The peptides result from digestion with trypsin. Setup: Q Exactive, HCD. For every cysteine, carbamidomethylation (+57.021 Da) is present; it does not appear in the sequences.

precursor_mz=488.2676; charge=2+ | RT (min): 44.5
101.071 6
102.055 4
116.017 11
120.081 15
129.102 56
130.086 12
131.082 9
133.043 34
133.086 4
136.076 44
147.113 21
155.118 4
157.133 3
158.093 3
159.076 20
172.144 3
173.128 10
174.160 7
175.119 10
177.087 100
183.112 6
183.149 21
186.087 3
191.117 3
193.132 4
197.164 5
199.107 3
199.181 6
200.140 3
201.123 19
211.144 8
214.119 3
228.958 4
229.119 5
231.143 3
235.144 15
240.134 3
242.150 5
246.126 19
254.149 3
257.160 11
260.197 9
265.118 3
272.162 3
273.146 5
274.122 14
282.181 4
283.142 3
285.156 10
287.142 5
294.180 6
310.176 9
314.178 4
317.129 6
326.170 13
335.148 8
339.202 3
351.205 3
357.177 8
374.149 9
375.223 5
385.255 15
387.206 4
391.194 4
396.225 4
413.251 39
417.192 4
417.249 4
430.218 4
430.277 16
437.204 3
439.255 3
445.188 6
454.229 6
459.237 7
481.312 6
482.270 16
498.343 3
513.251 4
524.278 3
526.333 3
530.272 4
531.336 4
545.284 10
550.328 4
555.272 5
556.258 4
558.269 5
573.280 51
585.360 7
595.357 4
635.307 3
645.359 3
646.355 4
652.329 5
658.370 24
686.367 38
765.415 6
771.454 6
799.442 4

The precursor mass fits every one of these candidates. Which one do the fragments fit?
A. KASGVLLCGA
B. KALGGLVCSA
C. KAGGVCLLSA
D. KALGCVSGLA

Pick C, KAGGVCLLSA.

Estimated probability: 99%
Fragment assignments:
y2 177.087
b6 573.280
b5 413.251
b7 686.367
imm. C(cam) 133.043
a7 658.370
y2-H2O 159.076
a5 385.255
b3 257.160
y5-H2O 545.284
internal AGGV 285.156
internal GGVC 374.149
b2-NH3 183.112
internal GVC 317.129
a8 771.454
b6²⁺ 287.142
b6-H2O 555.272
b6-NH3 556.258
b8 799.442
b4 314.178
b5-NH3 396.225
internal CLL 387.206
internal AGG 186.087
b3-NH3 240.134
a2 172.144
internal GGV 214.119
b2 200.140
y3-H2O 272.162